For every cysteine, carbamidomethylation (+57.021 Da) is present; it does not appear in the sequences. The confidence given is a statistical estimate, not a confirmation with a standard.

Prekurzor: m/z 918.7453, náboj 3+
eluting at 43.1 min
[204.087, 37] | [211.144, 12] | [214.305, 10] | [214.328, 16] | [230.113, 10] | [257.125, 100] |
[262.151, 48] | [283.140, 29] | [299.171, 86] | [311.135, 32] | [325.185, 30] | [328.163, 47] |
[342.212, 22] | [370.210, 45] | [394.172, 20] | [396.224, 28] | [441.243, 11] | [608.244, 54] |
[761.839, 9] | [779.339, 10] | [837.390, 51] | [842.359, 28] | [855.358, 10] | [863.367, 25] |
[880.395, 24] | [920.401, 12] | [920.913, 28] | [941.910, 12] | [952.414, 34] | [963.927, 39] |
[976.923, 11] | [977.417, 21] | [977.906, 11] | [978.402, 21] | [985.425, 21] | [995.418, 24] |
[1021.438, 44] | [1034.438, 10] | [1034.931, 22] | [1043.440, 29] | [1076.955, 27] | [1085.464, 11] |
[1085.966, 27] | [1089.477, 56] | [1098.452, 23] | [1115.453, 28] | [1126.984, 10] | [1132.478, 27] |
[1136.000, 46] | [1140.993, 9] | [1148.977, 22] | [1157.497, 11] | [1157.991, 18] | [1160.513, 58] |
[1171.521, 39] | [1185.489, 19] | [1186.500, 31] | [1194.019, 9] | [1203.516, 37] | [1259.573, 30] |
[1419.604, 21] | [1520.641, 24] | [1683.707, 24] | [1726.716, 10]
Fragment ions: -
ID: unidentified
Precursor neutral mass: 2753.214 Da

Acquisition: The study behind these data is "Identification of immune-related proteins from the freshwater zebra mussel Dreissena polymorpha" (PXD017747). The origin of the sample is Dreissena polymorpha. Proteins were proteolysed with trypsin. Which instrument? Q Exactive HF.